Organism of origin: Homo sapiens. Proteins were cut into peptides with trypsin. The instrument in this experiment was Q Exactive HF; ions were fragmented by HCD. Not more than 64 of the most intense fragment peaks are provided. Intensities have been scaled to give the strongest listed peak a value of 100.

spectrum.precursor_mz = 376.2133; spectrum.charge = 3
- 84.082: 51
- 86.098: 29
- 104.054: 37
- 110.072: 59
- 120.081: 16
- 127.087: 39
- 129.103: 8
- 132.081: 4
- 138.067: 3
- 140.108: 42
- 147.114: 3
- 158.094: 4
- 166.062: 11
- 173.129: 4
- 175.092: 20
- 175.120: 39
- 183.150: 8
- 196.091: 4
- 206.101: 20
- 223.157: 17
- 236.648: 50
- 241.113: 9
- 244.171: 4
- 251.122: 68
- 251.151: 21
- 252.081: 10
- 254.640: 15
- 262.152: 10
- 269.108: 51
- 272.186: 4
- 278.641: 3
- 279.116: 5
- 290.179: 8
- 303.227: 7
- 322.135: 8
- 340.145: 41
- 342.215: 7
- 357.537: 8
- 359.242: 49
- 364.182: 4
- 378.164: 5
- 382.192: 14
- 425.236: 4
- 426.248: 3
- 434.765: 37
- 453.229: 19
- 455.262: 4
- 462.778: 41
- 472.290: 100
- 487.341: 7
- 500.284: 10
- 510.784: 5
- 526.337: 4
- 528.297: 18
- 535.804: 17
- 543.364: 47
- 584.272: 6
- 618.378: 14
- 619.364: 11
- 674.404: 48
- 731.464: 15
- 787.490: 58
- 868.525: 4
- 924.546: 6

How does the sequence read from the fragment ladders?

At charge 3+, a precursor m/z of 376.2133 gives a neutral mass of 1125.618 Da.

y ladder as read from the C-terminus, with water plus a proton (19.018) as the base:
y1 175.120: +156.102 = R
y 359.242: +184.122 = a gap consistent with A + L/I
y 543.364: +184.122 = a gap consistent with A + L/I
y 674.404: +131.040 = M
y 787.490: +113.086 = L/I
y 924.546: +137.056 = H
Mass difference, last y ion to MH+: 202.08 = a gap consistent with A + M, or C + V, or T + T

The b series is read from the N-terminus and starts from a proton (1.007):
b 340.145: +339.138 = an unassigned stretch
b 453.229: +113.084 = L/I
b 584.272: +131.043 = M
From: last b ion; to: whole peptide (MH+ - H2O); difference: 524.34 = an unassigned stretch

Putting the steps together: <202.08>HLM<184.122><184.122>R. This is not a full sequence. L = Leu or Ile.

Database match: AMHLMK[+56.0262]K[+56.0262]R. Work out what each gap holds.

202.08: AM, 202.078 by calculation
184.122: K[+56.0262], 184.121 by calculation
184.122: K[+56.0262], 184.121 by calculation
Whole peptide: calculated 1125.615 Da, measured 1125.618.

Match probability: 0.90
Labelled peaks: 110.07 imm(H) | 787.49 y5 | 269.11 internal MH | 359.24 y2 | 674.40 y4 | 543.36 y3 | 340.15 b3 | 462.78 y6^2 | 175.12 y1 | 104.05 imm(M) | 86.10 imm(L/I) | 251.15 internal HL | 175.09 a2 | 453.23 b4 | 528.30 y7^2 | 223.16 internal HL-CO | 382.19 internal MHL | 241.11 internal MH-CO | 322.14 b3-H2O | 342.22 y2-NH3 | 584.27 b5 | 924.55 y6 | 272.19 y3^2 | 158.09 y1-NH3 | 425.24 a4 | 526.34 y3-NH3